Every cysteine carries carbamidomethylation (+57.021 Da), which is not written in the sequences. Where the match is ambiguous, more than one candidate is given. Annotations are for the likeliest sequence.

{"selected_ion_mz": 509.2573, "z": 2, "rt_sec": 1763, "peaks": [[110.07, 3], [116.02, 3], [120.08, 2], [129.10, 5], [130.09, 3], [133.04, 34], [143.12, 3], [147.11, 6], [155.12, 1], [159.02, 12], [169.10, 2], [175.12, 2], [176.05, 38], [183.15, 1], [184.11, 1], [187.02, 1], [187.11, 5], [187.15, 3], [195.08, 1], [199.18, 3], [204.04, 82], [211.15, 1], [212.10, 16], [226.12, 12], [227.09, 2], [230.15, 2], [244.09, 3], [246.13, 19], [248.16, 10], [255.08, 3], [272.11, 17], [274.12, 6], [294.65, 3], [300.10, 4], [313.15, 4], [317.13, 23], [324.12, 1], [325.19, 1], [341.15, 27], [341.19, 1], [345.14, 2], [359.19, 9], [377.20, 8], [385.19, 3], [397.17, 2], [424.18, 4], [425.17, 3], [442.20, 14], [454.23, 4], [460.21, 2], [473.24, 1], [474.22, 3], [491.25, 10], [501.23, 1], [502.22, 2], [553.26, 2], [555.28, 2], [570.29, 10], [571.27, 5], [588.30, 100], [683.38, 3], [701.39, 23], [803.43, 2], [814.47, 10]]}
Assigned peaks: 147.11 y1, 248.16 y2, 377.20 y3, 491.25 y4, 246.13 y4²⁺, 588.30 y5, 294.65 y5²⁺, 701.39 y6, 814.47 y7, 204.04 b1, 317.13 b2, 129.10 y1-H2O, 130.09 y1-NH3, 230.15 y2-H2O, 359.19 y3-H2O, 473.24 y4-H2O, 474.22 y4-NH3, 570.29 y5-H2O, 571.27 y5-NH3, 683.38 y6-H2O, 176.05 a1, 183.15 IP-CO internal, 184.11 PN-CO internal, 211.15 IP internal, 212.10 PN internal, 244.09 NE internal, 325.19 IPN internal, 341.15 PNE internal, 345.14 NET internal, 442.20 PNET internal, 454.23 IPNE internal, 133.04 immonium C(cam)
Best match: [Carbamyl]-CIIPNETK (0.70) or [Carbamyl]-CLIPNETK (0.30)
The sequence fits with Ile and with Leu.

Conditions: Taxonomy: Homo sapiens. Conditions of this sample: clinical group: histologically normal; time: adult; material: heart; extract: basic reversed-phase peptide fractionation; method: basic reversed-phase fractionation, LTQ Orbitrap Velos; fraction: 24. Enzyme: trypsin. For these spectra the fragmentation method was HCD.